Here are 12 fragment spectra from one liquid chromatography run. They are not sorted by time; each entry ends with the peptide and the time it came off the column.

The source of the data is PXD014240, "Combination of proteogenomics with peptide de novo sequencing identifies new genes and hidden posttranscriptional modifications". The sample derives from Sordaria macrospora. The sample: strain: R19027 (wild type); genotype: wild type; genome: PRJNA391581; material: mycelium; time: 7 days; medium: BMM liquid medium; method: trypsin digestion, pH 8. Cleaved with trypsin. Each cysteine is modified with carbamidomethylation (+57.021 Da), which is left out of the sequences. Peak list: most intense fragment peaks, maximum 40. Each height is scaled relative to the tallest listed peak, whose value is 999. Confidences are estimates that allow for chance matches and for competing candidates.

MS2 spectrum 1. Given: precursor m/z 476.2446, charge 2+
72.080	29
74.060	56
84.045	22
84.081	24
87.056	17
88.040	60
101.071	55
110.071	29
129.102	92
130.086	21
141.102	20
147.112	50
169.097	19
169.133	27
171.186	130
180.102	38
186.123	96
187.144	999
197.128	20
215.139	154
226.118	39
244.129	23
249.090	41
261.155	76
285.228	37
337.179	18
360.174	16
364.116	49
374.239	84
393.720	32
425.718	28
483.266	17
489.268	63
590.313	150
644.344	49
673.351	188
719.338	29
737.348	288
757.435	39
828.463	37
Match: TLM[Oxidation]TDLNK (prob. 99%)
Assignments:
74.060  a1
84.081  imm(K-NH3)
87.056  imm(N)
88.040  imm(D)
129.102  y1-H2O
130.086  y1-NH3
147.112  y1
187.144  a2
197.128  b2-H2O
215.139  b2
244.129  y2-NH3
249.090  internal-M[Oxidation]T
261.155  y2
360.174  y6-H2O²⁺
364.116  internal-M[Oxidation]TD
374.239  y3
393.720  y7-CH4SO²⁺
425.718  y7²⁺
489.268  y4
590.313  y5
673.351  y6-CH4SO
719.338  y6-H2O
737.348  y6
Eluted at 13.4 min

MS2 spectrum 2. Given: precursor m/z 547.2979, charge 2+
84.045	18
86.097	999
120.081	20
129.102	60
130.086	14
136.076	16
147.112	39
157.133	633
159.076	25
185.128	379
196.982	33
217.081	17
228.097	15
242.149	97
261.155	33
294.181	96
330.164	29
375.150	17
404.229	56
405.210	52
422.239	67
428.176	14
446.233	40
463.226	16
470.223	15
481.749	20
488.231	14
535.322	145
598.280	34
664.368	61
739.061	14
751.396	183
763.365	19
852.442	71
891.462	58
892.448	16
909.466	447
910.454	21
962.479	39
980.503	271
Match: LAGTSELQFK (prob. 99%)
Assignments:
84.045  imm(E-H2O)
86.097  imm(L/I)
120.081  imm(F)
129.102  y1-H2O
130.086  y1-NH3
147.112  y1
157.133  a2
159.076  internal-GT
185.128  b2
217.081  internal-SE
242.149  b3
294.181  y2
330.164  internal-SEL
375.150  internal-GTSE
404.229  y3-H2O
405.210  y3-NH3
422.239  y3
446.233  y8-H2O²⁺
481.749  y9-H2O²⁺
535.322  y4
664.368  y5
751.396  y6
852.442  y7
891.462  y8-H2O
909.466  y8
980.503  y9
Eluted at 36.2 min

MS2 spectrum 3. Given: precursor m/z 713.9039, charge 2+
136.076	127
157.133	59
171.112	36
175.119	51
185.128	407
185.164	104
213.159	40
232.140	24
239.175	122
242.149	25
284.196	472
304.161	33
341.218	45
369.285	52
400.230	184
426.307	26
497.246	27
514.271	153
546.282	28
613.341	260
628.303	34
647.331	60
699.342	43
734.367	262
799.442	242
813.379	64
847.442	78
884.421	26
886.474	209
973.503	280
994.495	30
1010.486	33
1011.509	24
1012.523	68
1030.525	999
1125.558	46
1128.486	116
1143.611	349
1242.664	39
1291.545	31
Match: LAVIGSSSVVNPAGR (prob. 99%)
Assignments:
157.133  a2
171.112  internal-AV
175.119  y1
185.128  b2
185.164  internal-VI-CO
213.159  internal-VI
232.140  y2
284.196  b3
341.218  internal-AVIG
400.230  y4
497.246  y5-NH3
514.271  y5
613.341  y6
799.442  y8
886.474  y9
973.503  y10
1012.523  y11-H2O
1030.525  y11
1143.611  y12
Eluted at 46.8 min

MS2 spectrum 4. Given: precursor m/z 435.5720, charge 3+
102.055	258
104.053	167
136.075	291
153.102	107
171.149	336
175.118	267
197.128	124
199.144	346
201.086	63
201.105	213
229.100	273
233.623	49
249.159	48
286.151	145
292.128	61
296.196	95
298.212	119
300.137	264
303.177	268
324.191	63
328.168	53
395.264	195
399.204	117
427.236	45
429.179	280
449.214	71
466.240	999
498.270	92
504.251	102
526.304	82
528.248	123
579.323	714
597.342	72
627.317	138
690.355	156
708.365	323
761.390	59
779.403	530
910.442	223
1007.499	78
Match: VVVPMAELYQR (prob. 99%)
Assignments:
102.055  imm(E)
104.053  imm(M)
136.075  imm(Y)
171.149  a2
175.118  y1
197.128  internal-VP
199.144  b2
201.086  internal-AE
201.105  internal-PM-CO
229.100  internal-PM
233.623  y3²⁺
286.151  y2-NH3
292.128  internal-YQ
296.196  internal-VVP
298.212  b3
300.137  internal-PMA
303.177  y2
328.168  internal-VPM
395.264  b4
399.204  internal-VPMA
427.236  internal-VVPM
429.179  internal-PMAE
449.214  y3-NH3
466.240  y3
504.251  y8²⁺
526.304  b5
579.323  y4
597.342  b6
690.355  y5-H2O
708.365  y5
761.390  y6-H2O
779.403  y6
910.442  y7
1007.499  y8
Eluted at 58.1 min

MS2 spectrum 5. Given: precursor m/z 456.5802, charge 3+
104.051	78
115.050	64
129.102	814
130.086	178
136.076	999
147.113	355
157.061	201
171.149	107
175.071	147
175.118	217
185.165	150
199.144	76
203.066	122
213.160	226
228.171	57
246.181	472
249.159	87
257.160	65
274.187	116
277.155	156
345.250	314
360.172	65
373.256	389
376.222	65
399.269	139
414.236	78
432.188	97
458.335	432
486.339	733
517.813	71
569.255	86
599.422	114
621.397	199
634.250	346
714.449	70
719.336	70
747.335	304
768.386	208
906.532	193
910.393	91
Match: SDMKGDLYLVVK (prob. 99%)
Assignments:
104.051  imm(M)
129.102  y1-H2O
130.086  y1-NH3
136.076  imm(Y)
147.113  y1
171.149  internal-VV-CO
175.071  a2
185.165  internal-LV-CO
199.144  internal-VV
203.066  b2
213.160  internal-LV
228.171  y2-H2O
246.181  y2
249.159  internal-LY-CO
277.155  internal-LY
345.250  y3
376.222  internal-YLV
414.236  internal-KGDL
432.188  internal-DMKG
458.335  y4
517.813  y9²⁺
621.397  y5
634.250  b6
719.336  a7
747.335  b7
906.532  y8
910.393  b8
Eluted at 45.6 min

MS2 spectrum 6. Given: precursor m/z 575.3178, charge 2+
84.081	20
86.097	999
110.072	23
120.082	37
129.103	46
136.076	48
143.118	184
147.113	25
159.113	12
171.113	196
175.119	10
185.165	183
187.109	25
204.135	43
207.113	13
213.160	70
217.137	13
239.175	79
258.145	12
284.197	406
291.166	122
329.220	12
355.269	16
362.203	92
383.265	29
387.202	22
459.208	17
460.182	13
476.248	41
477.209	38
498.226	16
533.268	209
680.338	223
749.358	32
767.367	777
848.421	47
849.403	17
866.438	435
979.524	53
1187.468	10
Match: GLIVSFGNASGK (prob. 99%)
Assignments:
84.081  imm(K-NH3)
86.097  imm(L/I)
120.082  imm(F)
129.103  y1-H2O
143.118  a2
147.113  y1
171.113  b2
185.165  internal-IV-CO
187.109  y2-NH3
204.135  y2
213.160  internal-IV
284.197  b3
291.166  y3
355.269  a4
362.203  y4
383.265  b4
476.248  y5
533.268  y6
680.338  y7
749.358  y8-H2O
767.367  y8
848.421  y9-H2O
849.403  y9-NH3
866.438  y9
979.524  y10
Eluted at 47.3 min

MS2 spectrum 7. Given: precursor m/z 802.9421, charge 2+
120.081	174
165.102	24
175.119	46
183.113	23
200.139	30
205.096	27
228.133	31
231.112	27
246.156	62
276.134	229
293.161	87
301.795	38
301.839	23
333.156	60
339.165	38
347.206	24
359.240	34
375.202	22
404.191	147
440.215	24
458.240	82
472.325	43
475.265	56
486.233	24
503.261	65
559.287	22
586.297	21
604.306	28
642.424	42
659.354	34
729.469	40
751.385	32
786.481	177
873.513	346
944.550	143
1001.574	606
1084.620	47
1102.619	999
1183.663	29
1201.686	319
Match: AGFQVTGASGSGILIAR (prob. 99%)
Assignments:
120.081  imm(F)
175.119  y1
200.139  internal-QV-CO
205.096  internal-GF
228.133  internal-QV
246.156  y2
276.134  b3
333.156  internal-GFQ
359.240  y3
375.202  internal-FQV
404.191  b4
472.325  y4
475.265  a5
486.233  b5-NH3
503.261  b5
586.297  b6-H2O
604.306  b6
642.424  y6
729.469  y7
786.481  y8
873.513  y9
944.550  y10
1001.574  y11
1084.620  y12-H2O
1102.619  y12
1183.663  y13-H2O
1201.686  y13
Eluted at 59.6 min

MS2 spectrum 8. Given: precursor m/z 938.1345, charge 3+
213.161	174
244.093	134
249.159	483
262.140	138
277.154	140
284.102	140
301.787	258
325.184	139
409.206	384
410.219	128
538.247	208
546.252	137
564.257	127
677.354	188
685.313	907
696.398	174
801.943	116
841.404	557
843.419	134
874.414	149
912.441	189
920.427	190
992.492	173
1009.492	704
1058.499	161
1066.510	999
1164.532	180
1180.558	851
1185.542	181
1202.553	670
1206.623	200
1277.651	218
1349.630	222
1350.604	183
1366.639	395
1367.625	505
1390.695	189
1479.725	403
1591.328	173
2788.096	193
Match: LYTDAINEAQTILWNGPAGVFEFDK (prob. 99%)
Assignments:
244.093  internal-NE
249.159  a2
262.140  y2
277.154  b2
325.184  internal-PAGV
409.206  y3
538.247  y4
546.252  b5-H2O
564.257  b5
677.354  b6
685.313  y5
841.404  y7
912.441  y8
920.427  b8
1009.492  y9
1066.510  y10
1180.558  y11
1202.553  b11-H2O
1349.630  y12-NH3
1366.639  y12
1479.725  y13
Eluted at 111.6 min

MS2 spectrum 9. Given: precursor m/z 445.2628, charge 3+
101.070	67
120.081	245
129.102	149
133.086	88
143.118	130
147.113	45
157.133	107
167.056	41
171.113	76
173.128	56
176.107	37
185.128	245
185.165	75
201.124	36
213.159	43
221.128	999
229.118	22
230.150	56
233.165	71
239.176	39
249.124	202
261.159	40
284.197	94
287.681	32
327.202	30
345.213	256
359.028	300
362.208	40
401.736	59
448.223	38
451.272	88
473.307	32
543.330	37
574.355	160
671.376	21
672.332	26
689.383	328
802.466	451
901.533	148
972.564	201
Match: TFLAVLDTKPTK (prob. 99%)
Assignments:
120.081  imm(F)
129.102  y1-H2O
143.118  internal-AV-CO
147.113  y1
157.133  internal-LA-CO
171.113  internal-AV
185.128  internal-LA
185.165  internal-VL-CO
201.124  internal-LD-CO
213.159  internal-VL
221.128  a2
229.118  internal-LD
230.150  y2-H2O
233.165  internal-FL-CO
249.124  b2
261.159  internal-FL
284.197  internal-LAV
287.681  y5²⁺
327.202  y3-H2O
345.213  y3
362.208  b3
401.736  y7²⁺
451.272  y8²⁺
473.307  y4
543.330  y10²⁺
574.355  y5
671.376  y6-H2O
689.383  y6
802.466  y7
901.533  y8
972.564  y9
Eluted at 47.5 min

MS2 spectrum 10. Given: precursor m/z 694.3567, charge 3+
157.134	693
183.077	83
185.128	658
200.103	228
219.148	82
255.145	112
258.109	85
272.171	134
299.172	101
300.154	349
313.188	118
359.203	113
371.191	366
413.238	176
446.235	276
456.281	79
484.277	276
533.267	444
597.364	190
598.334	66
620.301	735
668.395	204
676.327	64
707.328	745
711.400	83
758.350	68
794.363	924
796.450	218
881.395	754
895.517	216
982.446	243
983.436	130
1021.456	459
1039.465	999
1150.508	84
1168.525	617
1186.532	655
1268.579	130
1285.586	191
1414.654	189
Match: ALLDALAQVFGTSSSSSSSPR (prob. 99%)
Assignments:
157.134  a2
185.128  b2
200.103  internal-AQ
255.145  y2-NH3
272.171  y2
299.172  internal-AQV
300.154  internal-LDA
313.188  internal-LAQ
359.203  y3
371.191  internal-DALA
413.238  b4
446.235  y4
456.281  a5
484.277  b5
533.267  y5
597.364  b6
620.301  y6
668.395  b7
707.328  y7
794.363  y8
796.450  b8
881.395  y9
895.517  b9
982.446  y10
1021.456  y11-H2O
1039.465  y11
1168.525  y12-H2O
1186.532  y12
1268.579  y13-NH3
1285.586  y13
Eluted at 95.4 min

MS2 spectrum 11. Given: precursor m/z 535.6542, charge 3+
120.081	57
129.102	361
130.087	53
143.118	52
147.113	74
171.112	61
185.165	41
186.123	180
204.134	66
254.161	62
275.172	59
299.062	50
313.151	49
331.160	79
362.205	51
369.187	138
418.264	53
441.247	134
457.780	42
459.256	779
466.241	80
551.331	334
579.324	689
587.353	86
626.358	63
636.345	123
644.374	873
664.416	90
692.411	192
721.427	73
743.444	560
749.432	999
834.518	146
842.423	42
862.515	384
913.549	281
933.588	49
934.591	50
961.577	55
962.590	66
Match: PRDPLIGLVGKPSAGK (prob. 99%)
Assignments:
129.102  y1-H2O
130.087  y1-NH3
143.118  internal-IG-CO
147.113  y1
171.112  internal-IG
186.123  y2-H2O
204.134  y2
254.161  b2
275.172  y3
313.151  internal-PSAG
362.205  y4
369.187  b3
441.247  y5-H2O
459.256  y5
466.241  b4
551.331  a5
579.324  b5
587.353  y6
626.358  y7-H2O
644.374  y7
664.416  a6
692.411  b6
743.444  y8
749.432  b7
834.518  a8
862.515  b8
913.549  y10
933.588  a9
934.591  a9 13C
961.577  b9
Eluted at 35.4 min

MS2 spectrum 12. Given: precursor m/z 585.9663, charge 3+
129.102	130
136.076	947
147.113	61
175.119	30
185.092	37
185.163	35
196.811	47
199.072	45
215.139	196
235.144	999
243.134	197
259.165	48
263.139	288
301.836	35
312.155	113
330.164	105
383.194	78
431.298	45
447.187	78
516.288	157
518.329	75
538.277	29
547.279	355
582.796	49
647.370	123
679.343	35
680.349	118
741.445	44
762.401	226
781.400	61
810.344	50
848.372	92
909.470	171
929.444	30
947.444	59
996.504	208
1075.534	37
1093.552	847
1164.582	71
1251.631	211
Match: YVLESAPSFDESGKVK (prob. 99%)
Assignments:
129.102  y1-H2O
136.076  imm(Y)
147.113  y1
185.092  internal-PS
215.139  internal-LE-CO
235.144  a2
243.134  internal-LE
263.139  b2
312.155  internal-LES-H2O
330.164  internal-LES
431.298  y4
447.187  internal-PSFD
518.329  y5
538.277  y10-H2O²⁺
547.279  y10²⁺
582.796  y11²⁺
647.370  y6
762.401  y7
909.470  y8
996.504  y9
1075.534  y10-H2O
1093.552  y10
1164.582  y11
1251.631  y12
Eluted at 40.3 min